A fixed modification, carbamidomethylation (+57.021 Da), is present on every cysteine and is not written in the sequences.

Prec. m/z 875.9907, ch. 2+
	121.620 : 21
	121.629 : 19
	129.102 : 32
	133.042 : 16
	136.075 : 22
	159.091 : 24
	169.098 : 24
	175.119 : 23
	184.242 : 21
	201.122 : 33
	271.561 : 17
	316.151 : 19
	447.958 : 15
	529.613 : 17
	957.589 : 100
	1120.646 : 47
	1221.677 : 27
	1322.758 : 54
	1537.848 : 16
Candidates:
1. VSEITTYPLFLQALR - fairly confident, 90%
Modified residues: none
Chemical formula: C82H131N19O23
Monoisotopic mass: 1749.9665 Da
Explained intensity: 58%
Organism: Aspergillus brasiliensis
Measured neutral mass: 1749.967 Da
Residues whose order the peaks leave open: V1-E3, P8-L14
Ions assigned: Y immonium (136.075); b2-H2O (169.098); y1 (175.119); b3 (316.151); y8 (957.589); y9 (1120.646); y10 (1221.677); y11 (1322.758)

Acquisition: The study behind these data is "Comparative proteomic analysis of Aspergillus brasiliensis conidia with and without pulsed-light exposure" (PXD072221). Organism of origin: Aspergillus brasiliensis CBS 101740. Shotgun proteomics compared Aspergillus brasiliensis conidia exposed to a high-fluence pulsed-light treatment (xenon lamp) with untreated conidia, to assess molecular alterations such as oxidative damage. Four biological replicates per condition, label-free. The protease used was trypsin. The data come from Q Exactive HF.